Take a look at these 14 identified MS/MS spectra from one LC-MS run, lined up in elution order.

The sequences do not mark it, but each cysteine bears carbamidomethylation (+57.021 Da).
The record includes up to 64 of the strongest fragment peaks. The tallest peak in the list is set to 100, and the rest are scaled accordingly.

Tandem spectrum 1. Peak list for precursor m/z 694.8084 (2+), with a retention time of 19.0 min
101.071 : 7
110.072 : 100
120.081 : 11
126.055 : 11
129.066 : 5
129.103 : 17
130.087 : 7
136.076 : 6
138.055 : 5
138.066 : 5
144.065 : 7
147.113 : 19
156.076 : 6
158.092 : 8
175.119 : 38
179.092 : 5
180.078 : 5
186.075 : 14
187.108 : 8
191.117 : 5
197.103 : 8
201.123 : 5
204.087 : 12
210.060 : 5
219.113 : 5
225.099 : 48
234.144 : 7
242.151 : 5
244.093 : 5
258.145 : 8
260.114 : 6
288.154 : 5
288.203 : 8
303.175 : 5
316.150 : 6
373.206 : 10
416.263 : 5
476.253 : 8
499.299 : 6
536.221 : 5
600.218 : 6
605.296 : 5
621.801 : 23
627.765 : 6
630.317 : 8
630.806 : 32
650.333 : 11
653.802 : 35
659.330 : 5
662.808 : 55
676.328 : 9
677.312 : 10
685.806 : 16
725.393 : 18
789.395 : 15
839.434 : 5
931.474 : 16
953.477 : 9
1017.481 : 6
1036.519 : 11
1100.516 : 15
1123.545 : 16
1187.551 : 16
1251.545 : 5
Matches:
  HSM(+15.99)NNPEM(+15.99)LQR, 99%
Modifications: oxidation on M3 and oxidation on M8
Error: +3.6 ppm
Protein match: RRM domain-containing protein (sup-26, D5MCR3)
Marked peaks:
101.071 → Imm-Q
110.072 → Imm-H
158.092 → y1-NH3
175.119 → y1
197.103 → a2
225.099 → b2
303.175 → y2
416.263 → y3
499.299 → y4-CH4SO
536.221 → b5-CH4SO
600.218 → b5
662.808 → prec-CH4SO^2+
685.806 → prec-H2O^2+
725.393 → y6-CH4SO
789.395 → y6
839.434 → y7-CH4SO
953.477 → y8-CH4SO
1017.481 → y8
1100.516 → y9-CH4SO
1187.551 → y10-CH4SO
1251.545 → y10

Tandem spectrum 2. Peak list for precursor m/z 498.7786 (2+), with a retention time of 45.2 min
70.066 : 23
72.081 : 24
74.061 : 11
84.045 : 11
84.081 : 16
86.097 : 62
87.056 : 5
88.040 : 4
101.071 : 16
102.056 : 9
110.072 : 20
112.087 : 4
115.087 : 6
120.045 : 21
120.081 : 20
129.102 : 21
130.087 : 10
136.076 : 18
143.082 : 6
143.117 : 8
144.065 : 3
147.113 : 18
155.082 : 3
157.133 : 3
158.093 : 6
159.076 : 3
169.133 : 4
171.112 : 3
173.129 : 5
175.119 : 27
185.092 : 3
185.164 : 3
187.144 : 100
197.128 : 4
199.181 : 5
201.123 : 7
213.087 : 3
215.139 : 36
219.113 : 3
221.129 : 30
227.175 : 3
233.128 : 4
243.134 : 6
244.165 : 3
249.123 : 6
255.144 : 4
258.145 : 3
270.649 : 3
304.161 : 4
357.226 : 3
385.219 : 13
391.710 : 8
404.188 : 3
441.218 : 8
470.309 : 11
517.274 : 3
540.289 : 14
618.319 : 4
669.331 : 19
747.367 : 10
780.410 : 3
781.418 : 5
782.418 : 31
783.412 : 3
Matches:
  TLLEVHER, 99%
Modifications: none
Error: +2.7 ppm
Protein match: Cullin-1 (cul-1, Q17389)
Marked peaks:
72.081 → Imm-V
74.061 → a1
84.045 → Imm-E-H2O
86.097 → Imm-L/I
102.056 → Imm-E
110.072 → Imm-H
112.087 → Imm-R-NH3
158.093 → y1-NH3
175.119 → y1
187.144 → a2
197.128 → b2-H2O
199.181 → internal LL-CO
215.139 → b2
227.175 → internal LL
243.134 → internal LE
270.649 → y4^2+
304.161 → y2
391.710 → y6^2+
441.218 → y3
540.289 → y4
669.331 → y5
782.418 → y6

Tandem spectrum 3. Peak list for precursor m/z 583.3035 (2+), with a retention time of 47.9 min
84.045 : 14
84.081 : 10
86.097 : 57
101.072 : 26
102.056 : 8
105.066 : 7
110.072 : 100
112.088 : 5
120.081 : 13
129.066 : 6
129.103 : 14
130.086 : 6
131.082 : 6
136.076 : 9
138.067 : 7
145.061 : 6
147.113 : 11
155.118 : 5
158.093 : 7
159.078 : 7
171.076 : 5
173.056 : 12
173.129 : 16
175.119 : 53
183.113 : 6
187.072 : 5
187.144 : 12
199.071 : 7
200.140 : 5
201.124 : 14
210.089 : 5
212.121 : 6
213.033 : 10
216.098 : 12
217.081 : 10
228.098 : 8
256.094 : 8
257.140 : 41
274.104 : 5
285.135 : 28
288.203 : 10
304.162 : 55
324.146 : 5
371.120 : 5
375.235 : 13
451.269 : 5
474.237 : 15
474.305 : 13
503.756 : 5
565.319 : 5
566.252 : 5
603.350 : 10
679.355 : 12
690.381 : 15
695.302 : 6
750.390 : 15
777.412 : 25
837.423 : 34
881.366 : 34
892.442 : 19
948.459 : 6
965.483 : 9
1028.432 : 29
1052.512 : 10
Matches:
  LSQSANNYIR, 99%
Modifications: none
Error: +3.2 ppm
Protein match: Spectrin beta chain (sma-1, G5EFW3)
Marked peaks:
84.045 → Imm-Q-NH3
86.097 → Imm-L/I
101.072 → Imm-Q
112.088 → Imm-R-NH3
136.076 → Imm-Y
158.093 → y1-NH3
173.129 → a2
175.119 → y1
183.113 → b2-H2O
201.124 → b2
288.203 → y2
451.269 → y3
474.237 → y8-H2O^2+
679.355 → y5
750.390 → y6
837.423 → y7
948.459 → y8-NH3
965.483 → y8
1052.512 → y9

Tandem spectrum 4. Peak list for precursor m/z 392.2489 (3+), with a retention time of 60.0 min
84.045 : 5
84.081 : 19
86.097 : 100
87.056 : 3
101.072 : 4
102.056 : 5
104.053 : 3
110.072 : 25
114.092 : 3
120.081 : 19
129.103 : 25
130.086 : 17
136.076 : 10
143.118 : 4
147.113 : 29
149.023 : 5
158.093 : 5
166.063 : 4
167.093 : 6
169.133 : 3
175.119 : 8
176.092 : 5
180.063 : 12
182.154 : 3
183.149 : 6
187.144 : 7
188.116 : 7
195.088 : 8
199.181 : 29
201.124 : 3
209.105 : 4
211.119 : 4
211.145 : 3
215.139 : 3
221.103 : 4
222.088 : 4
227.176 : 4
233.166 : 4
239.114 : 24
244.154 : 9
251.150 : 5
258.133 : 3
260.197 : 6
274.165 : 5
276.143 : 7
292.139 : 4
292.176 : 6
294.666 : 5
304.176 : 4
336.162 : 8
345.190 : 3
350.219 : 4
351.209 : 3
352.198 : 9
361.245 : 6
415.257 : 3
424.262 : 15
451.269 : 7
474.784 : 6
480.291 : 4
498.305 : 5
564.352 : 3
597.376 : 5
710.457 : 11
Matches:
  LITHLVHTLK, 99%
Modifications: none
Error: +1.3 ppm
Protein match: Acetyl-CoA acetyltransferase homolog, mitochondrial (kat-1, Q22100)
Marked peaks:
84.081 → Imm-K-NH3
86.097 → Imm-L/I
110.072 → Imm-H
129.103 → y1-H2O
130.086 → y1-NH3
147.113 → y1
187.144 → internal IT-CO
199.181 → a2
211.119 → internal TH-CO
215.139 → internal IT
221.103 → internal TH-H2O
227.176 → b2
239.114 → internal TH
251.150 → internal HL
260.197 → y2
350.219 → internal HLV
352.198 → internal ITH
361.245 → y3
415.257 → y7-H2O^2+
424.262 → y7^2+
451.269 → internal THLV
474.784 → y8^2+
480.291 → y4-H2O
498.305 → y4
597.376 → y5
710.457 → y6

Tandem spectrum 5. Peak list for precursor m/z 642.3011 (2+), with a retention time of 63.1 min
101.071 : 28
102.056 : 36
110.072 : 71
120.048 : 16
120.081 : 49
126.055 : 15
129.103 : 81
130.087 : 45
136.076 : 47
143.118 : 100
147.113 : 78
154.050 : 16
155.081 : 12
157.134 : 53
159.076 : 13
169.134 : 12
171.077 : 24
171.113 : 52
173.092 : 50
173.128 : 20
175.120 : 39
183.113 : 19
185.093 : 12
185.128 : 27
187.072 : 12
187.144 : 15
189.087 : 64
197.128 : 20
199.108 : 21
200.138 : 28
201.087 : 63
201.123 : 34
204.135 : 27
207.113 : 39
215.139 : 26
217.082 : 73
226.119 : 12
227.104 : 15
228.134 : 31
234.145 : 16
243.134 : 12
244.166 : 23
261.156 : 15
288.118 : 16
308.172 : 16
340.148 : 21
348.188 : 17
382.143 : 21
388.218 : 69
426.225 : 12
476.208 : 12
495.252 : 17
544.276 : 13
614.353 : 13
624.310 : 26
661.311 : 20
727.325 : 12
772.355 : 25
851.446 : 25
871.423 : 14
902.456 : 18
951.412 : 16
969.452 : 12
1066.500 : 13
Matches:
  SFM(+15.99)IQTGDPSGK, 90%
Modifications: oxidation on M3
Error: +1.0 ppm
Protein match: peptidylprolyl isomerase (cyn-15, Q9U1Q3)
Marked peaks:
101.071 → Imm-Q
120.081 → Imm-F
129.103 → y1-H2O
130.087 → y1-NH3
147.113 → y1
204.135 → y2
207.113 → a2
382.143 → b3
388.218 → y4
661.311 → y7
902.456 → y9

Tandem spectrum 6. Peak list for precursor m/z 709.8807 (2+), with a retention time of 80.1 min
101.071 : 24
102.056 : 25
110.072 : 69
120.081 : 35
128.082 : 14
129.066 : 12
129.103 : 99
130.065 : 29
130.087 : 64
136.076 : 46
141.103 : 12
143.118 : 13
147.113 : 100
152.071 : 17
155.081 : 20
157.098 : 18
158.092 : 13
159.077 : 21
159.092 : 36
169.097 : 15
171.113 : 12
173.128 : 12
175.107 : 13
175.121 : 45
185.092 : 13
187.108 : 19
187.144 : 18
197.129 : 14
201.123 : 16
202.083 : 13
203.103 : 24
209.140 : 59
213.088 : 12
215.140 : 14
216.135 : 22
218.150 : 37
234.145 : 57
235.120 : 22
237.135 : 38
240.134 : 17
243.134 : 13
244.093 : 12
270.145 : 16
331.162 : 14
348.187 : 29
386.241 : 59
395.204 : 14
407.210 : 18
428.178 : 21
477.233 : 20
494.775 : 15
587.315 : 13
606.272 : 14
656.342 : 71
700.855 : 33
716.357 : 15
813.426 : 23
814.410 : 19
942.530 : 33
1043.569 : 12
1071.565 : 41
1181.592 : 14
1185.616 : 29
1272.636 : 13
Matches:
  TTIDRLLEENSK, 99%
Modifications: none
Error: +3.9 ppm
Protein match: Allophagy receptor allo-1 (allo-1, Q9U389)
Marked peaks:
102.056 → Imm-E
129.103 → y1-H2O
130.087 → y1-NH3
147.113 → y1
175.107 → a2
185.092 → b2-H2O
203.103 → b2
216.135 → y2-H2O
234.145 → y2
331.162 → y3-NH3
348.187 → y3
477.233 → y4
494.775 → y8^2+
587.315 → b5
606.272 → y5
942.530 → b8
1043.569 → a9
1071.565 → b9
1185.616 → b10
1272.636 → b11

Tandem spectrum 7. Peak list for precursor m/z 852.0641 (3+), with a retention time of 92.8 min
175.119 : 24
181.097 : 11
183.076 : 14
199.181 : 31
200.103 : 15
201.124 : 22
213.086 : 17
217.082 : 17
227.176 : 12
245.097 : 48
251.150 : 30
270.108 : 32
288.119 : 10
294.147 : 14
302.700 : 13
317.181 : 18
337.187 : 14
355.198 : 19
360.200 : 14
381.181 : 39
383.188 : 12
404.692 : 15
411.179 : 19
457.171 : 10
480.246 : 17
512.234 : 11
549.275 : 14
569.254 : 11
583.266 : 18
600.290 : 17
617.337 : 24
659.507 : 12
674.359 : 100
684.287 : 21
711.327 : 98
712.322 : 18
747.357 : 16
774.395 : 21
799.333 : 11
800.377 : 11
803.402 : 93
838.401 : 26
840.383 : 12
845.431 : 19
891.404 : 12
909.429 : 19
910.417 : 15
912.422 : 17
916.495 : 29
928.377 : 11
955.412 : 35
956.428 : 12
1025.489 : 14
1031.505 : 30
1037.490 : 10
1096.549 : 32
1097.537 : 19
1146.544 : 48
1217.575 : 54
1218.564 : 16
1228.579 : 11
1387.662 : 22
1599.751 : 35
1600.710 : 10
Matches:
  LHCTAQPM(+15.99)PDGLADDIEGGTVNAR, 99%
Modifications: oxidation on M8
Error: +4.6 ppm
Protein match: Elongation factor 2 (eef-2, P29691)
Marked peaks:
175.119 → y1
200.103 → internal AQ
201.124 → internal TV
213.086 → internal PD
245.097 → internal PM(+15.99)
251.150 → b2
270.108 → internal PDG
360.200 → y3
383.188 → a3
404.692 → b7^2+
411.179 → b3
512.234 → b4
569.254 → internal PDGLAD
583.266 → b5
600.290 → y12-H2O^2+
617.337 → y6
674.359 → y7
711.327 → b6
800.377 → y16^2+
803.402 → y8
916.495 → y9
955.412 → b8
1031.505 → y10
1146.544 → y11
1217.575 → y12
1387.662 → y14
1599.751 → y16

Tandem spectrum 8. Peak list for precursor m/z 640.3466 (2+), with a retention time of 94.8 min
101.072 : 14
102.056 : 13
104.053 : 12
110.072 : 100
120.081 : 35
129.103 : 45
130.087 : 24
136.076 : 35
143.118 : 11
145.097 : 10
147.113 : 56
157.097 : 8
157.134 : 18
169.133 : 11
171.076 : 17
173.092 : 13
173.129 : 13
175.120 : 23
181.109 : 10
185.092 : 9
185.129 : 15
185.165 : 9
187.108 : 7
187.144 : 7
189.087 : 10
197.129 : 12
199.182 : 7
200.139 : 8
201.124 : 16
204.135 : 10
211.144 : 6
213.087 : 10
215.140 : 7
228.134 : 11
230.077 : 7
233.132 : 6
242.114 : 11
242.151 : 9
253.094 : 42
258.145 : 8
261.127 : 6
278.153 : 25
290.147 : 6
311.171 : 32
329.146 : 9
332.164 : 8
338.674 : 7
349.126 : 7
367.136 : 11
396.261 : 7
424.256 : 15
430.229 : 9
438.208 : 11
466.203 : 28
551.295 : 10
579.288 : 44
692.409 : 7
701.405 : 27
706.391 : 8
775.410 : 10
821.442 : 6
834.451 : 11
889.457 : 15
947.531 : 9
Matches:
  HDNVIPVNIMK, 99%
Modifications: none
Error: +2.5 ppm
Protein match: Lipoamide acyltransferase component of branched-chain alpha-keto acid dehydrogenase complex, mitochondrial (dbt-1, Q23571)
Marked peaks:
104.053 → Imm-M
110.072 → Imm-H
129.103 → y1-H2O
130.087 → y1-NH3
147.113 → y1
169.133 → internal PV-CO
197.129 → internal PV
200.139 → internal NI-CO
211.144 → internal IP
228.134 → internal NI
230.077 → internal DN
253.094 → b2
261.127 → y2-NH3
278.153 → y2
290.147 → b5^2+
311.171 → internal PVN
329.146 → internal DNV
338.674 → b6^2+
349.126 → b3-H2O
367.136 → b3
424.256 → internal NVIP
438.208 → a4
466.203 → b4
551.295 → a5
579.288 → b5
701.405 → y6
775.410 → b7
889.457 → b8

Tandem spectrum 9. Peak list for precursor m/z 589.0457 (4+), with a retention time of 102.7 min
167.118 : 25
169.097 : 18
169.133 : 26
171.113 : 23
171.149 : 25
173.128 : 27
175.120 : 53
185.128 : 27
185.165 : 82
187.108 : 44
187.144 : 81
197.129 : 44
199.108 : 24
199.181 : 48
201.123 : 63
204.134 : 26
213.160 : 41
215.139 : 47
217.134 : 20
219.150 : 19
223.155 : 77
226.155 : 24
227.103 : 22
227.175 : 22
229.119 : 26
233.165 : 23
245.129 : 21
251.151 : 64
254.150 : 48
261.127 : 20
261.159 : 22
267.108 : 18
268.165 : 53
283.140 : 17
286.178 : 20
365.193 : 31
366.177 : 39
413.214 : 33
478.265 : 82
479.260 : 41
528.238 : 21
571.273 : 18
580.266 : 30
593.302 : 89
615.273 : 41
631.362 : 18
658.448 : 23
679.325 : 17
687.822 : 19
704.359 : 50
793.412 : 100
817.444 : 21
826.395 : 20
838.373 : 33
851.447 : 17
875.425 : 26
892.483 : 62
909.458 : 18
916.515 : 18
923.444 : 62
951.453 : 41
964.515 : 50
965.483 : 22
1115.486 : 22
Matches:
  HIDINPANIHILDGNTSDHEK, 90%
Modifications: none
Error: +3.3 ppm
Protein match: Glucosamine-6-phosphate deaminase (T03F6.3, Q9XVJ2)
Marked peaks:
223.155 → a2
251.151 → b2
366.177 → b3
413.214 → y3
479.260 → b4
528.238 → y4
593.302 → b5
615.273 → y5
875.425 → b8
1115.486 → y10

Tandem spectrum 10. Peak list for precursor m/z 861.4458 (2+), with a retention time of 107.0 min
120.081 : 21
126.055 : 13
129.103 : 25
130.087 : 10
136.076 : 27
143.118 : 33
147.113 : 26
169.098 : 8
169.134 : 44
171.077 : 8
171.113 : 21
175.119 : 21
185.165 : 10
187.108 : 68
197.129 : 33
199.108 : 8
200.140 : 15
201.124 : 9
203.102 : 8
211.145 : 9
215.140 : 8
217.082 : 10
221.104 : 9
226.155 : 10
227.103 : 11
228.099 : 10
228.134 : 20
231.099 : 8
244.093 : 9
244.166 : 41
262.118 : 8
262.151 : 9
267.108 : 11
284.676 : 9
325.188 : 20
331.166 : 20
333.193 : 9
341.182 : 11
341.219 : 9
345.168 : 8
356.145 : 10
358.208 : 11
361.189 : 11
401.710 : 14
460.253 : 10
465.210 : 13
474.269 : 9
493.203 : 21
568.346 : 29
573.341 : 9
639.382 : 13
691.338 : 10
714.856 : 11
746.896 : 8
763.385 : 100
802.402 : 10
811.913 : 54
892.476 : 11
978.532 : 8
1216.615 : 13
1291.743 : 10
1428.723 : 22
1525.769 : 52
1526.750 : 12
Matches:
  VPPPDLNNAISNVESR, 90%
Modifications: none
Error: +1.5 ppm
Protein match: Charged multivesicular body protein 5 (vps-60, O16458)
Marked peaks:
169.134 → a2
175.119 → y1
197.129 → b2
262.151 → y2
691.338 → y6
714.856 → y13^2+
763.385 → y14^2+
811.913 → y15^2+
1216.615 → y11
1428.723 → y13
1525.769 → y14

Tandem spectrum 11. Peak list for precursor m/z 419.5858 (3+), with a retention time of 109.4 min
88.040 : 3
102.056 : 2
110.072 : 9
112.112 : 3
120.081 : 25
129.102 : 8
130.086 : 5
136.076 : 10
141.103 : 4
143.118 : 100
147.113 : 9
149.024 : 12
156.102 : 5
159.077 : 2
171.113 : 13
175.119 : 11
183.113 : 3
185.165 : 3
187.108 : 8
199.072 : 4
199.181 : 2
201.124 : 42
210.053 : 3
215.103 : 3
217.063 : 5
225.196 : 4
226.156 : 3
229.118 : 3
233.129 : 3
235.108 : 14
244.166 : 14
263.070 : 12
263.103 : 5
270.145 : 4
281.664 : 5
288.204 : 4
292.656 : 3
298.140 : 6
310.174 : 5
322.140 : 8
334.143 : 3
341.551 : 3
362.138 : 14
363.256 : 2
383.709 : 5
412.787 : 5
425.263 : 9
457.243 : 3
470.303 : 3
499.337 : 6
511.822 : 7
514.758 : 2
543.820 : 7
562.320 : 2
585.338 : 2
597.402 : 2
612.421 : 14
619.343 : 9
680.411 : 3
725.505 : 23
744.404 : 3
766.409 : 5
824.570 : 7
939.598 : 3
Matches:
  GIM(+15.99)DVLIRVPK, 99%
Modifications: oxidation on M3
Error: +2.7 ppm
Marked peaks:
88.040 → Imm-D
129.102 → y1-H2O
130.086 → y1-NH3
143.118 → a2
147.113 → y1
171.113 → b2
226.156 → y2-H2O
244.166 → y2
362.138 → internal M(+15.99)DV
363.256 → y6^2+
412.787 → y7^2+
470.303 → y8^2+
499.337 → y4
511.822 → y9-CH4SO^2+
543.820 → y9^2+
612.421 → y5
725.505 → y6
824.570 → y7
939.598 → y8

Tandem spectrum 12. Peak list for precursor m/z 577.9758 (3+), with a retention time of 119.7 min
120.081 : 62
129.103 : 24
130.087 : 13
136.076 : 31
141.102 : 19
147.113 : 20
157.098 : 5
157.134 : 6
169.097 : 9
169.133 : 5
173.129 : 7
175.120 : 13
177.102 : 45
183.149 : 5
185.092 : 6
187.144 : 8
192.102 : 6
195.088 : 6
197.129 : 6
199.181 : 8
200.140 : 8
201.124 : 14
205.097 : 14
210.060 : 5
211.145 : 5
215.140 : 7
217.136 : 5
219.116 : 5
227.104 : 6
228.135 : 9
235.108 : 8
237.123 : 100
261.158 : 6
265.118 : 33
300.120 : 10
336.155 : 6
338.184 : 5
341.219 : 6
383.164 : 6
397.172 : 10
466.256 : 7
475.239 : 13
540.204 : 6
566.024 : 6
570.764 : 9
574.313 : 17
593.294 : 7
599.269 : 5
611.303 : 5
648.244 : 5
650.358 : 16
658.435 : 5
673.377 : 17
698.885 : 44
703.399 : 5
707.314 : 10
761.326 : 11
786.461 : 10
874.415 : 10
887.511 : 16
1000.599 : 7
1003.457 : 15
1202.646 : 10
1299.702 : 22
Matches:
  TYAPPSDLTLVVHYR, 99%
Modifications: none
Error: +3.7 ppm
Protein match: Small ribosomal subunit protein mS29 (dap-3, G5EFC8)
Marked peaks:
136.076 → Imm-Y
141.102 → internal AP-CO
157.098 → internal PS-CO
169.097 → internal AP
175.120 → y1
185.092 → internal PS
187.144 → internal LT-CO
197.129 → internal LT-H2O
215.140 → internal LT
235.108 → internal YA
237.123 → a2
265.118 → b2
300.120 → internal PSD
336.155 → b3
338.184 → y2
397.172 → internal PPSD
466.256 → y12^3+
475.239 → y3
574.313 → y4
611.303 → internal PPSDLT
650.358 → y11^2+
673.377 → y5
698.885 → y12^2+
786.461 → y6
887.511 → y7
1000.599 → y8
1202.646 → y10
1299.702 → y11

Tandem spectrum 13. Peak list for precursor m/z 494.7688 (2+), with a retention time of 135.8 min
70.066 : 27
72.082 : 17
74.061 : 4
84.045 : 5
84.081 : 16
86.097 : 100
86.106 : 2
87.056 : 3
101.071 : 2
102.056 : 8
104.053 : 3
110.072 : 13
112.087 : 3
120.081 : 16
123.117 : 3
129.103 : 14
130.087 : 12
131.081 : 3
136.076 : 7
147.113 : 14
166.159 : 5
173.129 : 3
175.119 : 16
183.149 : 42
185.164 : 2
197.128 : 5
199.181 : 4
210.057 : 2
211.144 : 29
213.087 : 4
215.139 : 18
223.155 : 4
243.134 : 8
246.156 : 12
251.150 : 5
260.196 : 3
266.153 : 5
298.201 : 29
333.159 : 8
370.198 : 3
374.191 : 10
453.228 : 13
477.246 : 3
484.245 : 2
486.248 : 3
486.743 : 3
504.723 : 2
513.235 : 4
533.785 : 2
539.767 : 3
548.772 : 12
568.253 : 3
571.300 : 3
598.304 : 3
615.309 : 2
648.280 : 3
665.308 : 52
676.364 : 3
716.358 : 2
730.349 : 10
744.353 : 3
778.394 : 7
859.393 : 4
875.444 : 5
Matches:
  LPIPDMFR, 99%
Modifications: none
Error: +1.9 ppm
Protein match: WW domain-containing protein (wac-1.1, A0A5S9MND1)
Marked peaks:
70.066 → Imm-P
86.097 → Imm-L/I
104.053 → Imm-M
112.087 → Imm-R-NH3
120.081 → Imm-F
175.119 → y1
183.149 → a2
211.144 → b2
213.087 → internal PD
333.159 → y5^2+
453.228 → y3
568.253 → y4
648.280 → y5-NH3
665.308 → y5
778.394 → y6
875.444 → y7

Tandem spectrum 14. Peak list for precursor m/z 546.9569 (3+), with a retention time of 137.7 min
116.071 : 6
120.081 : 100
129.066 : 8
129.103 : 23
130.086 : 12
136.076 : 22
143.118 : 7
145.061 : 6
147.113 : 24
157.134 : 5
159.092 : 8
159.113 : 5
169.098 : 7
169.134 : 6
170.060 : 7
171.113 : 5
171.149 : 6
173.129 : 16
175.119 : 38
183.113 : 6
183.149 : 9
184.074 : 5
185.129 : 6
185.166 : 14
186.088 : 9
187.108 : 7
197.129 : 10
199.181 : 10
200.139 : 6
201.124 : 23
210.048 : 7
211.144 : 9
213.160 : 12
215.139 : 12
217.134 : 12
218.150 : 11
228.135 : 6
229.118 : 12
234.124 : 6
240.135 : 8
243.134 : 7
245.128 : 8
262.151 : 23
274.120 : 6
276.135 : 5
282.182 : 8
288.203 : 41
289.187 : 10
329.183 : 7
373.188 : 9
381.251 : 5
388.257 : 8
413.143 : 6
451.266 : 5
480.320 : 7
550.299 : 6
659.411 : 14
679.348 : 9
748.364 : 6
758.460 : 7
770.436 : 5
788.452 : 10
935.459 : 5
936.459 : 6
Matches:
  GSFANFGAVELGTVAAK, 90%
Modifications: none
Error: +4.6 ppm
Protein match: Acetyl-CoA C-acetyltransferase (CELE_T02G5.7, Q22101)
Marked peaks:
120.081 → Imm-F
129.103 → y1-H2O
130.086 → y1-NH3
145.061 → b2
147.113 → y1
200.139 → y2-H2O
201.124 → y2-NH3
218.150 → y2
228.135 → internal GAV
274.120 → b3-H2O
276.135 → internal FGA
289.187 → y3
329.183 → internal GTVA
388.257 → y4
659.411 → y7
770.436 → y8-H2O
788.452 → y8

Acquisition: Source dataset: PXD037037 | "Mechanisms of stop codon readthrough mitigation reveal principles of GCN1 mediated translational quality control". Organisms in this study: Caenorhabditis elegans and Homo sapiens. Protein cleavage by trypsin. The spectra come from Q Exactive HF, and fragmentation was by HCD.